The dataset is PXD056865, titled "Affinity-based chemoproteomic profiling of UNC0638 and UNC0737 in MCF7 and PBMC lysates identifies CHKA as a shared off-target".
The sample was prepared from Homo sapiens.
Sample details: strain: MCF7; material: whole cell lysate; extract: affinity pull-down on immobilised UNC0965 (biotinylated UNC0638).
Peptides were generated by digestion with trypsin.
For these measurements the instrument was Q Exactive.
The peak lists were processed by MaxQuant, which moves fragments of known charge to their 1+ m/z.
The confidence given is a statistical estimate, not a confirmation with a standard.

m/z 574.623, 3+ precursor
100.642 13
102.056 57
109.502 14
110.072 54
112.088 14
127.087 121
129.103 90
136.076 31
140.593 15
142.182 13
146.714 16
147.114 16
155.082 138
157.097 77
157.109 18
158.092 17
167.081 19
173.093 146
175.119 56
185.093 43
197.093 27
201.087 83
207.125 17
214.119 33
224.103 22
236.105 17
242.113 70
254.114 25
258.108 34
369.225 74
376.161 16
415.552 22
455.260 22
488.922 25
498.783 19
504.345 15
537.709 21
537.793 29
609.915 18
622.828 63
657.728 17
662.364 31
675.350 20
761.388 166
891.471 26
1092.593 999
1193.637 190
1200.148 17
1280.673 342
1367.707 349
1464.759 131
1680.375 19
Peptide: AEGPSSTPSSAAGPRPPR
Confidence: highly likely, 90%
Runners-up: -
Mods: none; Elemental formula: C71H116N24O26; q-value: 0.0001; Source protein: Zinc finger protein 580 (ZNF580, Q9UK33); Position in protein: 32-49; Taxon: Homo sapiens; Precursor neutral mass: 1720.847 Da; Order not fixed by the main ion series: A1-E2, P8-R15
Fragment ions: 175.119 = y1, 369.225 = y3, 1092.593 = y11, 1193.637 = y12, 1280.673 = y13, 1367.707 = y14, 1464.759 = y15, 488.922 = y15 3+, 761.388 = y16 2+, 201.087 = b2, 258.108 = b3, 157.109 = y1-H2O, 158.092 = y1-NH3, 537.793 = y11-H2O 2+, 675.350 = y14-H2O 2+, 173.093 = a2, 127.087 = internal GP-CO, 155.082 = internal GP, 157.097 = internal PS-CO, 167.081 = internal PS-H2O, 185.093 = internal PS, 224.103 = internal GPS-H2O, 242.113 = internal GPS, 102.056 = immonium E, 112.088 = immonium R-NH3